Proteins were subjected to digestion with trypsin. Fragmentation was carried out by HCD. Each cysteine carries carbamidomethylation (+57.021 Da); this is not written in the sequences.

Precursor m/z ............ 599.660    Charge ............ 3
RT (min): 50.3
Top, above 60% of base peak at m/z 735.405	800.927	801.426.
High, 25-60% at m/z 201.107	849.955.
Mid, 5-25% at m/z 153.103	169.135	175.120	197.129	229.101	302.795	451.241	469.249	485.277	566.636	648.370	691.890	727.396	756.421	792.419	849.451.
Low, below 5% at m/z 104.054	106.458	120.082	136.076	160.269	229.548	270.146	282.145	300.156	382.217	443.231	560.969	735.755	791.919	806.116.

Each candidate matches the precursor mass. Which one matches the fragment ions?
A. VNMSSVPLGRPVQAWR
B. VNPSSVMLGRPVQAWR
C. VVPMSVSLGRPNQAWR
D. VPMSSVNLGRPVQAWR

Select D (VPMSSVNLGRPVQAWR).

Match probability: 0.99
Peaks accounted for: 104.05 (imm M) | 169.14 (a2) | 175.12 (y1) | 197.13 (b2) | 201.11 (internal-PM-CO) | 229.10 (internal-PM) | 485.28 (y8^2) | 566.64 (y15^3) | 648.37 (y11^2) | 691.89 (y12^2) | 735.41 (y13^2) | 756.42 (y6) | 791.92 (y14-H2O^2) | 792.42 (y14-NH3^2) | 800.93 (y14^2) | 801.43 (y14^2 isotope) | 849.45 (y15^2)